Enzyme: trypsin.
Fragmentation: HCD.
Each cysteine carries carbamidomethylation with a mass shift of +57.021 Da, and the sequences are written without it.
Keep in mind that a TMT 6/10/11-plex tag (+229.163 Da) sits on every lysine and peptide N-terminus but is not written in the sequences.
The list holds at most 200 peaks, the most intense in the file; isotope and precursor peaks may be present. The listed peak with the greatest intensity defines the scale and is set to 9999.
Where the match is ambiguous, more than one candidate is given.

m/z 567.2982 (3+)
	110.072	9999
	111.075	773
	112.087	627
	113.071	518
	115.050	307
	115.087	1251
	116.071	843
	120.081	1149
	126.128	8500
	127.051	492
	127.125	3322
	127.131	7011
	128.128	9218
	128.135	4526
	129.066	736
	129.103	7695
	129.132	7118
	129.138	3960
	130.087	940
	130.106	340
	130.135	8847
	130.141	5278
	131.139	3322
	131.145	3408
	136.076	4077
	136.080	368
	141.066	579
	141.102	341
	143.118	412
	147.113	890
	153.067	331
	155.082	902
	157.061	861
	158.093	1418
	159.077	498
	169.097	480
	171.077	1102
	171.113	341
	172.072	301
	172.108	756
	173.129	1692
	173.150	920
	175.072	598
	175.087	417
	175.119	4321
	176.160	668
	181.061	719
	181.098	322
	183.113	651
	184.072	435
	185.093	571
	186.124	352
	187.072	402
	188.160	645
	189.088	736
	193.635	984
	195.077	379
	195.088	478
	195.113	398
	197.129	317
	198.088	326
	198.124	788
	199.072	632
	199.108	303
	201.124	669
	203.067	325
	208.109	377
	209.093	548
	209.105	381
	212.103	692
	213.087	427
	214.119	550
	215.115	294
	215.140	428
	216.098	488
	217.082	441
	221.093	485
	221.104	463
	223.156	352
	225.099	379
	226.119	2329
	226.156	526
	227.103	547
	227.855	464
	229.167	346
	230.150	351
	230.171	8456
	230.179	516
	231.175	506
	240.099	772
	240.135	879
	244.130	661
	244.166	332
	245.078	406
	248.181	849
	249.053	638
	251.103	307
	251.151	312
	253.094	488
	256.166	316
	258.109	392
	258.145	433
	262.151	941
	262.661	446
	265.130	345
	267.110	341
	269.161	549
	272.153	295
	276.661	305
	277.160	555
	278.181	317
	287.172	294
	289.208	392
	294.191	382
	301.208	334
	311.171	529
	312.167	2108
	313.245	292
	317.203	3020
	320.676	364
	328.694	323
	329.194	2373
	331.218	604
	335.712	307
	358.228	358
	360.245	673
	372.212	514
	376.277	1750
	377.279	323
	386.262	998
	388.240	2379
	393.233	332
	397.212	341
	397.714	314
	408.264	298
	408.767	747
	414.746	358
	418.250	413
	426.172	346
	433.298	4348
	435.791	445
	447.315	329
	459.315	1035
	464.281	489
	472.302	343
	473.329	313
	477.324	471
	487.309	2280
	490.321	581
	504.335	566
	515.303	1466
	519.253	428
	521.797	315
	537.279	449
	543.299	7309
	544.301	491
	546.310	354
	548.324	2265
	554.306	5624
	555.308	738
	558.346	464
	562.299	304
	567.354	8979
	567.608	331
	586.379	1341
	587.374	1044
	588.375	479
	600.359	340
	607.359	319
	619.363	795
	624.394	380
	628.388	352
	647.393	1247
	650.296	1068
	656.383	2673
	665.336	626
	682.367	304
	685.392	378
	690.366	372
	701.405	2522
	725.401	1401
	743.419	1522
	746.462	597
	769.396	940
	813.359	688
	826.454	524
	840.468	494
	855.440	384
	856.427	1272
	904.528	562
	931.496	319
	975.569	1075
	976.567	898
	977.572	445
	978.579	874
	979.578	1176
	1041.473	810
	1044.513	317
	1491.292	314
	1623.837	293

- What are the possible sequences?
    SPEISTSSQPQPGR, probability 0.99

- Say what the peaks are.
  112.087 R-NH3 immonium, 126.128 reporter, 127.125 reporter, 127.131 reporter, 128.128 reporter, 128.135 reporter, 129.132 reporter, 129.138 reporter, 130.135 reporter, 130.141 reporter, 131.139 reporter, 131.145 reporter, 158.093 y1-NH3, 175.119 y1, 215.115 y2-NH3, 230.171 cleaved tag, 231.175 cleaved tag M+1, 289.208 a1, 312.167 y3-NH3, 317.203 b1, 329.194 y3, 386.262 a2, 515.303 a3, 537.279 y5-NH3, 543.299 b3, 544.301 b3 M+1, 554.306 y5, 555.308 y5 M+1, 628.388 a4, 656.383 b4, 665.336 y6-NH3, 682.367 y6, 725.401 b5-H2O, 743.419 b5, 769.396 y7, 826.454 b6-H2O, 856.427 y8, 931.496 b7, 1044.513 y10

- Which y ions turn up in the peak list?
  y1, y3, y5, y6, y7, y8 and y10.

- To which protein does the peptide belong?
  Activated Cdc42 kinase-like (Ack-like, Q9I7F7), residues 1001 to 1014.